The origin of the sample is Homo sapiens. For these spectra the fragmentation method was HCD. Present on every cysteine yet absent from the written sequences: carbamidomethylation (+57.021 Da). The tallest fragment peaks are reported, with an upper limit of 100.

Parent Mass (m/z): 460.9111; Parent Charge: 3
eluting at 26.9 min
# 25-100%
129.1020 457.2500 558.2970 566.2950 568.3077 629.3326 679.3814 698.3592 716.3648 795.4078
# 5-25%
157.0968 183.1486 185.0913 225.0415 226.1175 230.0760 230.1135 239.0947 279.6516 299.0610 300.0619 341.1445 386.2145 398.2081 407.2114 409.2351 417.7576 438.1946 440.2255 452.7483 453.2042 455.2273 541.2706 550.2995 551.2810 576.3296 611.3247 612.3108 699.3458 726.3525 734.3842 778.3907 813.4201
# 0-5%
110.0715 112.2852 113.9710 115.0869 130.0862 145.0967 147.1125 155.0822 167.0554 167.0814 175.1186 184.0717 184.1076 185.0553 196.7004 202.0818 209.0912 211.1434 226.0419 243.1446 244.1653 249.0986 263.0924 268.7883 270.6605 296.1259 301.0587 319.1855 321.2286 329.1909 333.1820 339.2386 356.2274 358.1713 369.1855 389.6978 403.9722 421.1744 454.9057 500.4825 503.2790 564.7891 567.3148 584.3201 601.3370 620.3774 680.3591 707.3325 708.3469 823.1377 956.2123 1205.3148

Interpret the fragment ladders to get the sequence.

The precursor appears at m/z 460.9111 with charge 3+; its neutral mass is 1379.711 Da.

Reading the y ions from the C-terminus, with water plus a proton (19.018) as the start:
y2 230.1135: +211.0957 = possibly N + P
y3 386.2145: +156.1010 = R
y4 457.2500: +71.0355 = A
y5 558.2970: +101.0470 = T
y6 629.3326: +71.0356 = A
y7 716.3648: +87.0322 = S
y8 813.4201: +97.0553 = P
Beyond the last y ion, up to the whole peptide (MH+): 567.30 = a gap, left open

b ions, from the N-terminus, starting at a proton (1.007):
b2 230.0760: +229.0687 = possibly D + N
b3 358.1713: +128.0953 = K
b4 455.2273: +97.0560 = P
b5 568.3077: +113.0804 = L/I

Reading, N- to C-terminus: (229.0687 Da)KPLPSATAR(211.0957 Da) (unresolved stretches are given as masses). L is written for L/I.

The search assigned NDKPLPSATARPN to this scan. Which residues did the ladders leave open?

- ND: calculated 229.070, observed 229.0687
- PN: calculated 211.096, observed 211.0957
The peptide's calculated mass is 1379.716 Da.

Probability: 99%
Annotated peaks: internal PS-28 157.10, internal PS-18 167.08, internal PL-28 183.15, internal PS 185.09, a2 202.08, internal PL 211.14, b2 230.08, y2 230.11, y5^2 279.65, internal TAR 329.19, b6^2 333.18, internal KPL 339.24, b3-17 341.14, b3 358.17, y3-17 369.19, y3 386.21, y8-18^2 398.21, y8^2 407.21, b4-17 438.19, y4-17 440.23, precursor-18^3 454.91, b4 455.23, y4 457.25, y10-18^2 503.28, y5-17 541.27, b5-18 550.30, b5-17 551.28, y5 558.30, internal PLPSAT 567.31, b5 568.31, y11^2 576.33, y6-18 611.32, y6-17 612.31, y6 629.33, y7-18 698.36, y7-17 699.35, y7 716.36, b7-18 734.38, y8-18 795.41, y8 813.42